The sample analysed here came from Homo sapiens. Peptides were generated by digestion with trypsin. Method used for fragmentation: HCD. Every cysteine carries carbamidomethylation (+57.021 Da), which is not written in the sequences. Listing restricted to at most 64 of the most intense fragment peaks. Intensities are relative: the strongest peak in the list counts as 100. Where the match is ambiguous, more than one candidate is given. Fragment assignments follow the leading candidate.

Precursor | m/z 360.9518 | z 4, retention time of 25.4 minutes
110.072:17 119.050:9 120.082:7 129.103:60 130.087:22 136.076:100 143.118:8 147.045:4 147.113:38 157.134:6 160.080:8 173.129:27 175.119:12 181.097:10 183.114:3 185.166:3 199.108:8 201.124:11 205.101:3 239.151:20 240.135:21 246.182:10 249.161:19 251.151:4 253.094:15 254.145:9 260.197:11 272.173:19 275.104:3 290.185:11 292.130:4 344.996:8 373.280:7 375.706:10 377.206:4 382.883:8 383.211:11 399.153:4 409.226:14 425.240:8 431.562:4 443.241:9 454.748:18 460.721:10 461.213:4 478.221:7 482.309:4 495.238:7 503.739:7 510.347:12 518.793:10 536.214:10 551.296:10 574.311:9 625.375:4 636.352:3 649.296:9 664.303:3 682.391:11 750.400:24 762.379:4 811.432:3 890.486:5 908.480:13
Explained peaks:
m/z 110.072: imm(H)
m/z 129.103: y1-18
m/z 130.087: y1-17
m/z 136.076: imm(Y)
m/z 147.113: y1
m/z 249.161: a2
m/z 260.197: y2
m/z 373.280: y3
m/z 399.153: internal PEGN[Deamidated]
m/z 443.241: y11^3
m/z 454.748: y8^2
m/z 510.347: y4
m/z 518.793: y9^2
m/z 536.214: internal PEGN[Deamidated]H
m/z 574.311: y10-17^2
m/z 625.375: y5
m/z 649.296: internal PEGN[Deamidated]HI
m/z 682.391: y6
m/z 811.432: y7
m/z 890.486: y8-18
m/z 908.480: y8
Peptide candidates:
1. LYQKPEGN[Deamidated]HIIK	very high, 99%
PTMs: deamidation on N8
Elemental formula: C66H105N17O19
Calculated mass: 1439.7773 Da
Precursor mass error: +0.6 ppm
Backbone bonds with an ion: 10 of 11
Protein's organism: Homo sapiens
Precursor neutral mass: 1439.778 Da